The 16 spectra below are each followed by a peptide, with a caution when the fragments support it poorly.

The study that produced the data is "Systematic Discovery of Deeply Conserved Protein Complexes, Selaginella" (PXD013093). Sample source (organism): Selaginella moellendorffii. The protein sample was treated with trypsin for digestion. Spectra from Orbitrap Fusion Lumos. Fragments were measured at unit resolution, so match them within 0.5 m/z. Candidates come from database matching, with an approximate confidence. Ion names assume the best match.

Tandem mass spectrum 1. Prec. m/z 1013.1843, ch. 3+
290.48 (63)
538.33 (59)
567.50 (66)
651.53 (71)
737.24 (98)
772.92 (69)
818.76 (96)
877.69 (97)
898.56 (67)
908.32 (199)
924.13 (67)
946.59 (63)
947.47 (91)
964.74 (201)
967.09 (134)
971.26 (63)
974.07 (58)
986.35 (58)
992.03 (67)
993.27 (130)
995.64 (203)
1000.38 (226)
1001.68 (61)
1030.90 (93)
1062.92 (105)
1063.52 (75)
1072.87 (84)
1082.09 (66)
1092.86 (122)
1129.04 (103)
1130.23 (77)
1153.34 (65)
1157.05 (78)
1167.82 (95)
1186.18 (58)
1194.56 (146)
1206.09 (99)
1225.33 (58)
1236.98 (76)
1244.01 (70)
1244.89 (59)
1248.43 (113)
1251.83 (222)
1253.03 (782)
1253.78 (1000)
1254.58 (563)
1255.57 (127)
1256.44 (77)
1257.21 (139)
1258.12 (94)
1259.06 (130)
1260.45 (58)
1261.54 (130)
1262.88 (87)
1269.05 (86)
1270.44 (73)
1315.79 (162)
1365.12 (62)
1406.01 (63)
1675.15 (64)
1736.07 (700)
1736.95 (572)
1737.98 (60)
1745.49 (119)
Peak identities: y4 (538.33) | y5 +L (651.53) | y7 +IL (877.69) | y8 +S (964.74) | y9 +Q (1092.86) | y10 +L (1206.09) | b5 (567.50) | b11 (1261.54) | b15 (1675.15) | b22++ (1194.56) | y8-H2O (946.59) | b13-H2O++ (737.24) | b17-H2O++ (908.32) | b21-H2O++ (1129.04)
Assignment: NNPQLSYDETVQTAISALQSILLEDFK
Match confidence: 0.90

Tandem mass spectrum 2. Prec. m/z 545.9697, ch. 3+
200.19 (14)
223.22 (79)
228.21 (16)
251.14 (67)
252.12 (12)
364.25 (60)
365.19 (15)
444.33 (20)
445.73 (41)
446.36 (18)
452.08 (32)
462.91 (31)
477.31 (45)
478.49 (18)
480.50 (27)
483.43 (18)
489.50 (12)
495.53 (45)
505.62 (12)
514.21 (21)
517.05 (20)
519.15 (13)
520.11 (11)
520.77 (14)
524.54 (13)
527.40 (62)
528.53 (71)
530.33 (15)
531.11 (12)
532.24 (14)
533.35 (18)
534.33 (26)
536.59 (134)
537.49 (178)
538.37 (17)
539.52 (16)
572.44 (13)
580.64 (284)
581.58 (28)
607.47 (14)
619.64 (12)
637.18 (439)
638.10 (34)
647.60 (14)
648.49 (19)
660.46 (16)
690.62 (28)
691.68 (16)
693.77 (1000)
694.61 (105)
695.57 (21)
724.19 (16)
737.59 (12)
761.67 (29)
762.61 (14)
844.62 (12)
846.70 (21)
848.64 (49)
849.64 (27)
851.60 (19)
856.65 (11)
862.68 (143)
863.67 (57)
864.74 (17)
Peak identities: y8++ (452.08) | y9++ +S (495.53) | y11++ +AV (580.64) | y12++ +I (637.18) | y13++ +L (693.77) | b2 +SY (251.14) | b3 +L (364.25) | b4 +I (477.31) | a2 (223.22) | b3 M+1 (365.19) | b4 M+1 (478.49)
Assignment: SYLIAVSTEAKPTQK
Match confidence: 0.85

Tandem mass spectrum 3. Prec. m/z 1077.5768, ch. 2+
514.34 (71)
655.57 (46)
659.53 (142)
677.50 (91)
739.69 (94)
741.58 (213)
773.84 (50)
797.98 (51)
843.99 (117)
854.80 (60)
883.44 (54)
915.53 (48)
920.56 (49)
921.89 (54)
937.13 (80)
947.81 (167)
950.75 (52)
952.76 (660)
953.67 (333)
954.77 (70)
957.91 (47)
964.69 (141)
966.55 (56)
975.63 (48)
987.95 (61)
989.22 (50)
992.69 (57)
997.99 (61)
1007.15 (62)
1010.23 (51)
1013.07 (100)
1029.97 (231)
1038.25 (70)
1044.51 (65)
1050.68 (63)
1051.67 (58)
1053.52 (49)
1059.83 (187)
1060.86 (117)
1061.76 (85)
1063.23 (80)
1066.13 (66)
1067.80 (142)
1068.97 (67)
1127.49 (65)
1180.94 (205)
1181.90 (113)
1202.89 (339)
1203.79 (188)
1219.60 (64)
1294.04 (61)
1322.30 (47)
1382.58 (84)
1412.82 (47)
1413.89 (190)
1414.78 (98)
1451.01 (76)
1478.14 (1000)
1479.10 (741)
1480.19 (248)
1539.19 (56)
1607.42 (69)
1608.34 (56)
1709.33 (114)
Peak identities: y6 (741.58) | y8 +PN (952.76) | y9 +D (1067.80) | y10 +L (1180.94) | y11 +L (1294.04) | y13 +PS (1478.14) | y13++ (739.69) | y15++ +TE (854.80) | y17++ +SV (947.81) | b6 (677.50) | b11 (1202.89) | b13 +PN (1413.89) | y9-NH3 (1050.68) | b6-H2O (659.53) | a10 (1059.83) | y8 M+1 (953.67) | y10 M+1 (1181.90) | b11 M+1 (1203.79) | b13 M+1 (1414.78) | y13 M+1 (1479.10)
Assignment: FLSVTEPSLLDPNPNLEIR
Match confidence: 0.90

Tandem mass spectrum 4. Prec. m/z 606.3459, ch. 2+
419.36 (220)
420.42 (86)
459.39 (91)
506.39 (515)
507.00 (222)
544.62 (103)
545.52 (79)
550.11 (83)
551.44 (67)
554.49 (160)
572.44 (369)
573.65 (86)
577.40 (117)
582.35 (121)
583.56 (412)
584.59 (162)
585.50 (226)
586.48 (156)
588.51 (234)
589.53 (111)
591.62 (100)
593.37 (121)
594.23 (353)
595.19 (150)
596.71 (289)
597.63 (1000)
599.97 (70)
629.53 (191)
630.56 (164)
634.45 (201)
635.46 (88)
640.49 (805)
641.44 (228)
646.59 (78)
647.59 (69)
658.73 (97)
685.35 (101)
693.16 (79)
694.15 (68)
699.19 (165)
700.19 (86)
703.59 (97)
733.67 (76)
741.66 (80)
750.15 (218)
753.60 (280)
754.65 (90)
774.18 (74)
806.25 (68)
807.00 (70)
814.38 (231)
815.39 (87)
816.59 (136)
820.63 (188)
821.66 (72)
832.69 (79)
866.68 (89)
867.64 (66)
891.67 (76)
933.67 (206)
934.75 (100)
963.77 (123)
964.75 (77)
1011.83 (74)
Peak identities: y6 (583.56) | y7 +G (640.49) | y8 +L (753.60) | y9 +L (866.68) | b4 (459.39) | b5 +L (572.44) | b6 +G (629.53) | b5-H2O (554.49) | precursor-H2O++ (597.63) | y6 M+1 (584.59) | y7 M+1 (641.44) | y8 M+1 (754.65)
Assignment: MTLLLGPPNAGK
Match confidence: 0.90

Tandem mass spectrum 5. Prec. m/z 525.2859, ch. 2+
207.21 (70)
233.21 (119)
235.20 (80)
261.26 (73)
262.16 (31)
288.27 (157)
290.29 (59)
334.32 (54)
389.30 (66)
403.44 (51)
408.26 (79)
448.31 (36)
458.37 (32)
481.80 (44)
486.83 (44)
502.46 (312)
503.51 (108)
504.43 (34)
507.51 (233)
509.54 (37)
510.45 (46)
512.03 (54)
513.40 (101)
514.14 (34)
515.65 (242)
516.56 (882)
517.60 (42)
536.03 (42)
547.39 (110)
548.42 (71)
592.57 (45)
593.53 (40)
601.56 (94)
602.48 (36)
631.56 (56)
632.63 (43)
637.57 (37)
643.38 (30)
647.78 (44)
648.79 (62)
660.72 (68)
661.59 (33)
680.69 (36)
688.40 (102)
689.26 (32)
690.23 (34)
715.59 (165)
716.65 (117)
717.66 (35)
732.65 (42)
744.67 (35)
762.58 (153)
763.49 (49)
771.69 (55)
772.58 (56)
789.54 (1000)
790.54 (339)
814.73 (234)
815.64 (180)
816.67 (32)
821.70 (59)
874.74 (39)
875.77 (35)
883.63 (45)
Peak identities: y2 +IR (288.27) | y3 +D (403.44) | y7 (789.54) | b2 +FL (261.26) | b7 (762.58) | y7-NH3 (772.58) | a2 (233.21) | a3 (290.29) | b7 M+1 (763.49) | y7 M+1 (790.54)
Assignment: FLGTDLDIR
Match confidence: 0.99

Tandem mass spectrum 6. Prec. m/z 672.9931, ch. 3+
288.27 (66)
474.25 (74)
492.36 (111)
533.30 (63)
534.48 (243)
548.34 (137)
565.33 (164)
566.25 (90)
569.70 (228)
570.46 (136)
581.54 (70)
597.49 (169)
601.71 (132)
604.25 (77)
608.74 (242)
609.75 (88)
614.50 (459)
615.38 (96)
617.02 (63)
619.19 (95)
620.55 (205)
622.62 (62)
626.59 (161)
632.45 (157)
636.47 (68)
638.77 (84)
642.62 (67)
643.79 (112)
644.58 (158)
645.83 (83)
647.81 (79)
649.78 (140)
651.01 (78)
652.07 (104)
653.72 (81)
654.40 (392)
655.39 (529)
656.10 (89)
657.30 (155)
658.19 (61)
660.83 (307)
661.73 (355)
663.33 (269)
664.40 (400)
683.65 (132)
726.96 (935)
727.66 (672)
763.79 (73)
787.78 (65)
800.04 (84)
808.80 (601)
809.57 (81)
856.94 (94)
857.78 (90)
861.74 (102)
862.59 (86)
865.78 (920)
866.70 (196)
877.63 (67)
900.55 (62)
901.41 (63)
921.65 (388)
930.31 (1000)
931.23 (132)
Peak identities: y9++ (534.48) | y10++ +A (569.70) | y11++ +L (626.59) | y12++ +N (683.65) | y13++ +S (726.96) | y14++ +Y (808.80) | y15++ +N (865.78) | y16++ +E (930.31) | y16+++ (620.55) | b3 +SAE (288.27) | b5 +NY (565.33) | b6 +S (652.07)
Assignment: SAENYSNLAIVHAQENEK
Match confidence: 0.90

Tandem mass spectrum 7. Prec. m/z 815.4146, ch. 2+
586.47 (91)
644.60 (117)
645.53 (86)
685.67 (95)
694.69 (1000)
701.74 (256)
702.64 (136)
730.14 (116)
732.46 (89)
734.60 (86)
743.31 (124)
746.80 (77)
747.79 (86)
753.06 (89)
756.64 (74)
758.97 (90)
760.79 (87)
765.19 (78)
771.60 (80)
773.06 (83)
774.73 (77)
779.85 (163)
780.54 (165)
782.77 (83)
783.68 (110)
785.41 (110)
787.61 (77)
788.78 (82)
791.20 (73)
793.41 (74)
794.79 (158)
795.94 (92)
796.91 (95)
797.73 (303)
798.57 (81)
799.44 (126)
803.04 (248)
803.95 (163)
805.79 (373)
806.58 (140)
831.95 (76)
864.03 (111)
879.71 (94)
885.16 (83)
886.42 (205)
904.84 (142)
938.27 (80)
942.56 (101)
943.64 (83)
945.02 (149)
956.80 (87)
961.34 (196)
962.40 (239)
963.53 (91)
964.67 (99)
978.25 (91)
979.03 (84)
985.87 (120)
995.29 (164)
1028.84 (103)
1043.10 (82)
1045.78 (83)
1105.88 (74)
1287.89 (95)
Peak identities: y12++ (694.69) | y7-H2O (787.61)
Assignment: EIPEEQVANLMQTK
Match confidence: 0.85

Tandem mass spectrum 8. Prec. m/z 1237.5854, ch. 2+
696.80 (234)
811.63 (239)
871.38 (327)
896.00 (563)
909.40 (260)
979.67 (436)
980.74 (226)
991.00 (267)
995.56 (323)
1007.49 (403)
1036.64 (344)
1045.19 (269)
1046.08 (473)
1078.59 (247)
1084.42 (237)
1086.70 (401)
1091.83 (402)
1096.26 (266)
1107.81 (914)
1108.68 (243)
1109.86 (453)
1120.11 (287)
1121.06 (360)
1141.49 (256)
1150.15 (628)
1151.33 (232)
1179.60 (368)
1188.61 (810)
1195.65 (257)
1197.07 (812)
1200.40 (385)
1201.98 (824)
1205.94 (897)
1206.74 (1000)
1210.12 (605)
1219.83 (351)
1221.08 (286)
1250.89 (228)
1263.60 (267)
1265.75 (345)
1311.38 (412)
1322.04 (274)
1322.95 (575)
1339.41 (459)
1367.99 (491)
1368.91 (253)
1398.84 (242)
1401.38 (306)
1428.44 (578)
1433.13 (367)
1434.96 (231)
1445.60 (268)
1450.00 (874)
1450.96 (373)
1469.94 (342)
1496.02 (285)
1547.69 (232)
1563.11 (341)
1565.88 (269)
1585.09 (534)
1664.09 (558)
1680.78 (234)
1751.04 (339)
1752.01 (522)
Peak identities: y10 (979.67) | y11 +Q (1107.81) | y12 +V (1206.74) | y13 +D (1322.04) | y14 +Q (1450.00) | y15 +I (1563.11) | y16 +T (1664.09) | y17 +S (1751.04) | b8 (811.63) | b13 (1367.99) | b14 +Q (1496.02) | b12-H2O (1250.89) | y10 M+1 (980.74) | y11 M+1 (1108.68) | b13 M+1 (1368.91) | y14 M+1 (1450.96)
Assignment: FSGGFDISTIQDVQASGNM[+15.9949]SALGR
Match confidence: 0.90

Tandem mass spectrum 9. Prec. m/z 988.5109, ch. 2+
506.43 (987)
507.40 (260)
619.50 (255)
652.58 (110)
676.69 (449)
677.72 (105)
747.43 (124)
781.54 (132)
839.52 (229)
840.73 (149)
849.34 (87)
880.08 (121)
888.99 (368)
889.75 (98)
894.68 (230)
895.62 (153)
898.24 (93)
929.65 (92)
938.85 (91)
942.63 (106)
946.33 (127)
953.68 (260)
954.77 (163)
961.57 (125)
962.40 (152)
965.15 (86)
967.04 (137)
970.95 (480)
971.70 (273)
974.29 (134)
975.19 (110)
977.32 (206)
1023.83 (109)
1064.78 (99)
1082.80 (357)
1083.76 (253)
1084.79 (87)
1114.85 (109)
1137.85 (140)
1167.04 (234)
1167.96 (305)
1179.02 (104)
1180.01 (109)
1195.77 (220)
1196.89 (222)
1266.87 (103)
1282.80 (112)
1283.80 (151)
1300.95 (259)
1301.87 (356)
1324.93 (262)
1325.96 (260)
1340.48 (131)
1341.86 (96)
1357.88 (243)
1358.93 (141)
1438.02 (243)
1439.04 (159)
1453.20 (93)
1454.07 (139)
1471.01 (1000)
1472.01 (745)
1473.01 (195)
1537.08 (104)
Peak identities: y4 (506.43) | y5 +L (619.50) | y6 +G (676.69) | y7 +Y (839.52) | y8 +N (953.68) | y9 +E (1082.80) | y10 +L (1195.77) | y11 +E (1324.93) | y12 +I (1438.02) | y13 +V (1537.08) | b7 (652.58) | b8 +E (781.54) | b9 +L (894.68) | b10 +E (1023.83) | b11 +N (1137.85) | b12 +Y (1300.95) | b13 +G (1357.88) | b14 +L (1471.01) | b12-H2O (1282.80) | b12-NH3 (1283.80) | y4 M+1 (507.40) | y6 M+1 (677.72) | b9 M+1 (895.62) | y8 M+1 (954.77) | y9 M+1 (1083.76) | y11 M+1 (1325.96) | b13 M+1 (1358.93) | y12 M+1 (1439.04) | b14 M+1 (1472.01)
Assignment: EAPAAVIELENYGLPFSR
Match confidence: 0.99

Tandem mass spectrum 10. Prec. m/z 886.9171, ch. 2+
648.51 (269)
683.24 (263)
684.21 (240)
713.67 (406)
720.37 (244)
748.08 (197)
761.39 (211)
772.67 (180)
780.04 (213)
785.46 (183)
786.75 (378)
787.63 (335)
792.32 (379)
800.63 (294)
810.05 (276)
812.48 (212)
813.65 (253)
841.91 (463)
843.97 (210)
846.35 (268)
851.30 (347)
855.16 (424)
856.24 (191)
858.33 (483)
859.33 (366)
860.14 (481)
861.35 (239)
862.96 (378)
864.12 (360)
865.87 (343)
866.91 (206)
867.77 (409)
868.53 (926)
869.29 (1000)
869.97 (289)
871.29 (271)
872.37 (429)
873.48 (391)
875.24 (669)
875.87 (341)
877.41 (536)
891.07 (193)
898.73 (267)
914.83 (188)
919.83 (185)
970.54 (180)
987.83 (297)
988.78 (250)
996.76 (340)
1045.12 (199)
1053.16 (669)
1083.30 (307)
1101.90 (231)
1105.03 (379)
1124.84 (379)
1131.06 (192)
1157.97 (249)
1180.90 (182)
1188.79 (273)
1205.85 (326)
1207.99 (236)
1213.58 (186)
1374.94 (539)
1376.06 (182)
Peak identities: y5 (648.51) | y8 +PLE (987.83) | y9 +N (1101.90) | y10 +S (1188.79) | y11 +W (1374.94) | b7 (786.75) | b9 +PL (996.76) | y11 M+1 (1376.06)
Assignment: DPSVWSNPLEFNPDR
Match confidence: 0.90

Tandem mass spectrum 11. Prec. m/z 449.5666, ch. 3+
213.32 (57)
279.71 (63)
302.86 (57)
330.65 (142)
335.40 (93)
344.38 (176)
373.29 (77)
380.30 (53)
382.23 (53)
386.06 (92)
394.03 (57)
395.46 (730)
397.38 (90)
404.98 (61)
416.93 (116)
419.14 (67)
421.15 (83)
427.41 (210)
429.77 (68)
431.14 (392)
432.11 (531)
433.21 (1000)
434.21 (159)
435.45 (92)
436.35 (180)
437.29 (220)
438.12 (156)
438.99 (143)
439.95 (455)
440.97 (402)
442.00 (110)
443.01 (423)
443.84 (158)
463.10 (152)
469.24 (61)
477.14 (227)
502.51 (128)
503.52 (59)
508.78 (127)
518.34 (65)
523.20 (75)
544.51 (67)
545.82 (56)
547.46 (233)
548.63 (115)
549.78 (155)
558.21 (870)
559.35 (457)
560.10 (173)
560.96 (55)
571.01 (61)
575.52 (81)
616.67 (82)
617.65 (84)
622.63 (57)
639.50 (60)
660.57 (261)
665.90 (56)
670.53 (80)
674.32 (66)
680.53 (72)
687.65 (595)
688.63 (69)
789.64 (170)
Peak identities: y5 (687.65) | y5++ (344.38) | b5 (547.46) | b6 +L (660.57) | b7 +E (789.64) | y3 or b7++ (395.46) | b8++ or y8-H2O++ (477.14) | y4 or b9++ (558.21) | b5 M+1 (548.63) | y5 M+1 (688.63)
Assignment: RGYIGLEYYGR
Match confidence: 0.90

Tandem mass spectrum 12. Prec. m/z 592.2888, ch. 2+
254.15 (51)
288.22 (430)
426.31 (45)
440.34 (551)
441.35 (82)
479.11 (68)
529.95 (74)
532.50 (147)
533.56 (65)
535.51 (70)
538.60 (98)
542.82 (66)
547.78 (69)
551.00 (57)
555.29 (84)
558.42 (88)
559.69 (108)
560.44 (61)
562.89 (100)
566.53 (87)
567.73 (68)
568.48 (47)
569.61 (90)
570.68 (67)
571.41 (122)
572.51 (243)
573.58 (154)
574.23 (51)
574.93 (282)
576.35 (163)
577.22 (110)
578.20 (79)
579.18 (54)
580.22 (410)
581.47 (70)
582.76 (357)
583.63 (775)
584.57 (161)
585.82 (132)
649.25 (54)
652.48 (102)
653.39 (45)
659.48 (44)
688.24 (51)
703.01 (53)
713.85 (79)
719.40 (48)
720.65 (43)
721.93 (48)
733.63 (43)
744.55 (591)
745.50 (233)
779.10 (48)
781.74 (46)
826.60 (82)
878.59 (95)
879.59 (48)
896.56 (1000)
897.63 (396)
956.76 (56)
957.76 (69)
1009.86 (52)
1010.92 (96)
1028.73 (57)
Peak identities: y2 +LR (288.22) | y4 +ED (532.50) | y6 +PD (744.55) | b4 (440.34) | b6 +PD (652.48) | b8 +ED (896.56) | b8-H2O (878.59) | precursor-H2O++ (583.63) | b4 M+1 (441.35) | y4 M+1 (533.56) | b6 M+1 (653.39) | y6 M+1 (745.50) | b8 M+1 (897.63)
Assignment: RPADPDEDLR
Match confidence: 0.98

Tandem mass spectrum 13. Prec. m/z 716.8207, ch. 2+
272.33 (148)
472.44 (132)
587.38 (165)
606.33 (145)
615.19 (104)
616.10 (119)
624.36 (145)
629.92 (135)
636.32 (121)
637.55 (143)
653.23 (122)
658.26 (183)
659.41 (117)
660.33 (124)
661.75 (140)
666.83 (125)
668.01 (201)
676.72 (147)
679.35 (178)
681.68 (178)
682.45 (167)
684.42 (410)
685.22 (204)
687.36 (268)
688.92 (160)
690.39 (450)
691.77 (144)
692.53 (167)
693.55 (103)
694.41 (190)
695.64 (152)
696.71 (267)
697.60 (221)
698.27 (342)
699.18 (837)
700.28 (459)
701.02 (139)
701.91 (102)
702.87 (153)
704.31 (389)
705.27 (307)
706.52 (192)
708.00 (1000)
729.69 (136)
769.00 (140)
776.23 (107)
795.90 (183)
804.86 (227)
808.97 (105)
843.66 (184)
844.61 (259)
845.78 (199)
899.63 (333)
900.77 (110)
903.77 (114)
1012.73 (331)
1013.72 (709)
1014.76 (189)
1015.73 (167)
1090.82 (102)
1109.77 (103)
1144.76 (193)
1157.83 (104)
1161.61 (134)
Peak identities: y11++ (629.92) | b7 (704.31) | b11 (1161.61) | precursor-H2O++ (708.00)
Assignment: SSDGNENENTLPR
Match confidence: 0.90

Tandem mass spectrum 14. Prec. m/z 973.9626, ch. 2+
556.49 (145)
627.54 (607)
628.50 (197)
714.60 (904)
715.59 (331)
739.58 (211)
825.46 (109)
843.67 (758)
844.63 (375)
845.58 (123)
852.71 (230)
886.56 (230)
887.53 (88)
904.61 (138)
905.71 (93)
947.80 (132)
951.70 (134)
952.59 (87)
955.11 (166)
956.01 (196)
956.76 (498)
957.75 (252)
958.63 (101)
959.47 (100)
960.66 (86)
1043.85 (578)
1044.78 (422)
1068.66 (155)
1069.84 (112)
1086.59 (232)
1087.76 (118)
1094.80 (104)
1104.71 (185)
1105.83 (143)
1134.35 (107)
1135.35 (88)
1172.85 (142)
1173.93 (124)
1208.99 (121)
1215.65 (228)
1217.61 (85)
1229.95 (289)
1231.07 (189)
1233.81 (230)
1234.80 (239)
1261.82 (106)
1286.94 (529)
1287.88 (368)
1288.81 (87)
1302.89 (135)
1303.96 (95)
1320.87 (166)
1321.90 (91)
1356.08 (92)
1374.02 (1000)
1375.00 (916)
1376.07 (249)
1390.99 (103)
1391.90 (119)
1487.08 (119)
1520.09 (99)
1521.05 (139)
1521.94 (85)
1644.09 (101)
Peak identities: y5 (627.54) | y6 +S (714.60) | y7 +E (843.67) | y8 +I (956.76) | y9 +S (1043.85) | y10 +E (1172.85) | y11 +G (1229.95) | y12 +G (1286.94) | y13 +S (1374.02) | y14 +I (1487.08) | b9 (904.61) | b11 +SI (1104.71) | b12 +E (1233.81) | b13 +S (1320.87) | b16 +PLL (1644.09) | b5-H2O (556.49) | b9-H2O (886.56) | b12-H2O (1215.65) | y5 M+1 (628.50) | y6 M+1 (715.59) | y7 M+1 (844.63) | b9-H2O M+1 (887.53) | b9 M+1 (905.71) | y8 M+1 (957.75) | y9 M+1 (1044.78) | b11 M+1 (1105.83) | y10 M+1 (1173.93) | y11 M+1 (1231.07) | y12 M+1 (1287.88) | b13 M+1 (1321.90) | y13 M+1 (1375.00)
Assignment: EDESISGGESIESPLLER
Match confidence: 0.99

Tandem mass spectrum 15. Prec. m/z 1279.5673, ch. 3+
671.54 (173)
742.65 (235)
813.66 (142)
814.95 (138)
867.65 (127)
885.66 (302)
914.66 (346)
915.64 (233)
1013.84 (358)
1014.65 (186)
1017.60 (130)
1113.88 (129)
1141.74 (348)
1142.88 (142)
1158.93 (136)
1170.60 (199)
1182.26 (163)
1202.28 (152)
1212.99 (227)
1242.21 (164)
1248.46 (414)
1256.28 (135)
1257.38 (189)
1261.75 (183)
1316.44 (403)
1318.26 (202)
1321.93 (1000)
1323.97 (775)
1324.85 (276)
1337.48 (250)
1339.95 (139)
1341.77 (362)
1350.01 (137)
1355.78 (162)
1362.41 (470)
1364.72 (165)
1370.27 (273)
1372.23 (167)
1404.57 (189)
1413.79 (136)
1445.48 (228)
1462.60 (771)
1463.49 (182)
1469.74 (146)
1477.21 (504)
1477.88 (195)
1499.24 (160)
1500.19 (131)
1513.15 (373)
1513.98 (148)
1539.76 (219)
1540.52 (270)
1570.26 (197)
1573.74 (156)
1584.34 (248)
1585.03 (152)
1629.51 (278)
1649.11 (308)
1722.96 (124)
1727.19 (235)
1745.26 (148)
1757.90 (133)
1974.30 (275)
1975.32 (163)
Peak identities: y5 (671.54) | y6 +A (742.65) | y7 +A (813.66) | y8 +T (914.66) | y9 +V (1013.84) | y10 +Q (1141.74) | b8 (885.66) | b12 (1355.78) | b19++ (1113.88) | b25++ (1462.60) | b30++ (1722.96) | b8-H2O (867.65) | b23-H2O++ (1339.95) | y8 M+1 (915.64) | y9 M+1 (1014.65) | y10 M+1 (1142.88)
Assignment: EVDPTTNQPEDEGYDDEYQLEDLQVTAADYFVK
Match confidence: 0.90

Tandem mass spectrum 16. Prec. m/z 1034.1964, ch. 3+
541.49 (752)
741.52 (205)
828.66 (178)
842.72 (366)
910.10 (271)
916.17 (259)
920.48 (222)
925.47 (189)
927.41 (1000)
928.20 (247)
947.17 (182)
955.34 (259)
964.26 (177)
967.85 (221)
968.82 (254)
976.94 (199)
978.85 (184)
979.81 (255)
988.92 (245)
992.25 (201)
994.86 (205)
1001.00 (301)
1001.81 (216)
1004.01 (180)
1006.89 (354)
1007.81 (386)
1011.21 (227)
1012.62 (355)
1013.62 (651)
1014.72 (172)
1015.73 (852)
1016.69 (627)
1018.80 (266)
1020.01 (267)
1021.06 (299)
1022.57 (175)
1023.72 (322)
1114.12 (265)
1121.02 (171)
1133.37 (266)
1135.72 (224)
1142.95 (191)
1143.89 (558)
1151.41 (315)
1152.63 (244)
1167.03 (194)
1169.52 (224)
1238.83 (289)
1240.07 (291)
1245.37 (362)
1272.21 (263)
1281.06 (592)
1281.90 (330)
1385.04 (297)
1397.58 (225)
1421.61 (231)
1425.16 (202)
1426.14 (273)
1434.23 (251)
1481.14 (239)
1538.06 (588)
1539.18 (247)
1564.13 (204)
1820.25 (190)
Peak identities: y5 (541.49) | y11 (1143.89) | y15 (1564.13) | b8 (842.72) | b11 +PVQ (1167.03) | b14 +IEE (1538.06) | b18++ (979.81) | b23++ (1245.37) | b24++ +A (1281.06) | y12-H2O (1238.83) | y7 or b7 (741.52) | b14 M+1 (1539.18)
Assignment: FQPSPALTPVQIEEPPLISGEEEAPPLSQ
Match confidence: 0.60